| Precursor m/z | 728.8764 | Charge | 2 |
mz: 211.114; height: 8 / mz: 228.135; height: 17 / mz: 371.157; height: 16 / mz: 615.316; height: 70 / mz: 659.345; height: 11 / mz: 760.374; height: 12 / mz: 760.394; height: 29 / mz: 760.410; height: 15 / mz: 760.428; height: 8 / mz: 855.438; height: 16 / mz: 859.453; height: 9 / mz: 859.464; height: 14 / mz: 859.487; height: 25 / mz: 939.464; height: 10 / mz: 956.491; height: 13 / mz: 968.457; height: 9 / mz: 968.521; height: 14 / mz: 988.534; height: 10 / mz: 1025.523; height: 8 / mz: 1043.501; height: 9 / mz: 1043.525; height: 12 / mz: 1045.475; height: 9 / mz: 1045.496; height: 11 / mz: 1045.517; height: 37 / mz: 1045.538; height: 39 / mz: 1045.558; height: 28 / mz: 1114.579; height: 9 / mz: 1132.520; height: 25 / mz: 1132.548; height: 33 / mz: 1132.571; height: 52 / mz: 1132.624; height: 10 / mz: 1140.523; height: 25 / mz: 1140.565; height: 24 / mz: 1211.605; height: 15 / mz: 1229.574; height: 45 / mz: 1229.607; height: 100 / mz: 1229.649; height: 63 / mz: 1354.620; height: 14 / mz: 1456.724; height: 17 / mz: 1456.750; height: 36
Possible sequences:
1. LNPSGEVTRQIGDA | confident
PTMs: none
Formula: C60H101N19O23
Matched intensity: 42%
Fragment annotation: {"y6": 659.345, "y7": 760.394, "y8": 859.464, "y10": 1045.517, "y11": 1132.548, "y12": 1229.607, "y12++": 615.316, "b2": 228.135, "y12-H2O": 1211.605, "b2-NH3": 211.114, "precursor": 1456.750, "int. PSGE": 371.157}

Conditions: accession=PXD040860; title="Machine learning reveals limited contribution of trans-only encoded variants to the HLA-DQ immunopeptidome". The specimen is from Homo sapiens. Sample conditions: run type: fraction series; strain: IHW09072; material: HLA-homozygous B lymphoblastoid cells; medium: RPMI with 15% fetal bovine serum and sodium pyruvate; extract: HLA-DQ-bound peptides (SPVL3 antibody affinity eluate); fraction: RP-HPLC fraction 18. The samples were not digested with a protease. Instrument | TripleTOF 5600.